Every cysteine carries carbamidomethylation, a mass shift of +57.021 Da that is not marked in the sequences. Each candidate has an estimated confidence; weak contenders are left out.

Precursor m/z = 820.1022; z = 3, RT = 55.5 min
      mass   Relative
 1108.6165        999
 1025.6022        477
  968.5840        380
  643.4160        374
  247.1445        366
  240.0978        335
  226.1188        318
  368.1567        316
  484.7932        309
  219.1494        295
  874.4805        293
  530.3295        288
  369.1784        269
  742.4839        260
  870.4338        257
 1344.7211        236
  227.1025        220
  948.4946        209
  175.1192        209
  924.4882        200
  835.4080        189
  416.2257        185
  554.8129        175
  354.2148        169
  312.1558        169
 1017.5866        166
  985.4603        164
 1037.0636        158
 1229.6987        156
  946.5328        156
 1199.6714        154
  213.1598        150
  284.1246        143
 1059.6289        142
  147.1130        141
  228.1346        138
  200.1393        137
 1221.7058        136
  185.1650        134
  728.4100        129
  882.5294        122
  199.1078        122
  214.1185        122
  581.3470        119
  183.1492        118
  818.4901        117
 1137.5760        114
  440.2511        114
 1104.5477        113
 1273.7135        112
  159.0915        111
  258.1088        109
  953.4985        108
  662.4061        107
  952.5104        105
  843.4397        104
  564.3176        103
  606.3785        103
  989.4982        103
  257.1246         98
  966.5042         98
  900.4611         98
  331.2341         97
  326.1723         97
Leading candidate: EQQPQKNIFN[+0.9840]GFGPEVIAQALK isolated at M+1 (confidence 90%)
PTMs: deamidation on N10 | Molecular formula: C111H173N29O34 | Explained intensity: 37%
Explained peaks:
y(1) 147.1130
y(3) 331.2341
y(5) 530.3295
y(6) 643.4160
y(7) 742.4839
y(9) 968.5840
y(9)²⁺ 484.7932
y(10) 1025.6022
y(12) 1229.6987
y(13) 1344.7211
b(2) 258.1088
b(8) 966.5042
b(2)-H2O 240.0978
b(3)-H2O 368.1567
b(7)-H2O 835.4080
b(8)-H2O 948.4946
int(GPE) 284.1246
int(PEV) 326.1723
int(PQK) 354.2148
int(PQKNIF) 728.4100

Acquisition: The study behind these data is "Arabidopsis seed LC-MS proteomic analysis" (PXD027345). The sample was taken from Arabidopsis thaliana. Conditions of this sample: strain: Columbia-0; material: germinating seeds; genotype: wild type; extract: total protein, chloroform/methanol precipitation, tryptic digest. Peptides were generated by digestion with trypsin. For these measurements the instrument was Q Exactive HF and fragmentation was done by HCD.